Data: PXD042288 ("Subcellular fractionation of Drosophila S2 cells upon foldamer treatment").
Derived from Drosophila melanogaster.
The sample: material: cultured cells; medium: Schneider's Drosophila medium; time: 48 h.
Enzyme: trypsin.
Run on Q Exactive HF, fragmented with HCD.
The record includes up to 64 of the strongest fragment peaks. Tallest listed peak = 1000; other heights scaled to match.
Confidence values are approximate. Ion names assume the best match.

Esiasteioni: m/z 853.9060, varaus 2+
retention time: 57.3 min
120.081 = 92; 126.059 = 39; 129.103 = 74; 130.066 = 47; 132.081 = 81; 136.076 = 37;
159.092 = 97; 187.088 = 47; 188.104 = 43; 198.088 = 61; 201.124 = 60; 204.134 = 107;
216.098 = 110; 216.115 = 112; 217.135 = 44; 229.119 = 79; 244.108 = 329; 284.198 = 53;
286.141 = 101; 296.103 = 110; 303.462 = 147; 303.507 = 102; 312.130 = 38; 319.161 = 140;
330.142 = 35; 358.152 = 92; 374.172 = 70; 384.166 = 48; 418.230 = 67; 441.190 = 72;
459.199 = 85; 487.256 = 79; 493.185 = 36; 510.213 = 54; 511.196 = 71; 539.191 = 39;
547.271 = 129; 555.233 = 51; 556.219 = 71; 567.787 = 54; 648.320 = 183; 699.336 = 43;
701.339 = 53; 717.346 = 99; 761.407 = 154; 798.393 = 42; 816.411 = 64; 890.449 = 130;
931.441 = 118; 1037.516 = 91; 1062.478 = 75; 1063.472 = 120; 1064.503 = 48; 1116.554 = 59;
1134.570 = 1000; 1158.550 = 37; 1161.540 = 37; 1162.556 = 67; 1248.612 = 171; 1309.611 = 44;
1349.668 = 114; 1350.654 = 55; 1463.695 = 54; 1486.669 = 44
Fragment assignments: 204.134: y2 +GK, 319.161: y3 +D, 418.230: y4 +V, 547.271: y5 +E, 648.320: y6 +T, 761.407: y7 +L, 890.449: y8 +E, 1037.516: y9 +F, 1134.570: y10 +P, 567.787: y10^2, 1248.612: y11 +N, 1349.668: y12 +T, 1463.695: y13 +N, 244.108: b2 +GW, 358.152: b3 +N, 459.199: b4 +T, 129.103: y1-H2O, 1116.554: y10-H2O, 441.190: b4-H2O, 555.233: b5-H2O, 556.219: b5-NH3, 216.115: a2, 188.104: int(NT-CO), 198.088: int(NT-H2O), 201.124: int(EV-CO), 216.098: int(NT), 229.119: int(EV), 312.130: int(NTN-H2O), 330.142: int(NTN), 374.172: int(PFE), 487.256: int(PFEL), 717.346: int(PFELTE), 120.081: immonium F, 159.092: immonium W
Plausible peptides:
1. GWNTNPFELTEVDGK - 99%
Modifications: none; Chemical formula: C76H111N19O26; Error: +1.6 ppm; Backbone bonds with an ion: 12 of 14; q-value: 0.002; Taxon: Drosophila melanogaster; Measured neutral mass: 1705.797 Da; Specificity: one end was not made by the enzyme; Order not fixed by the main ion series: G1-W2, G14-K15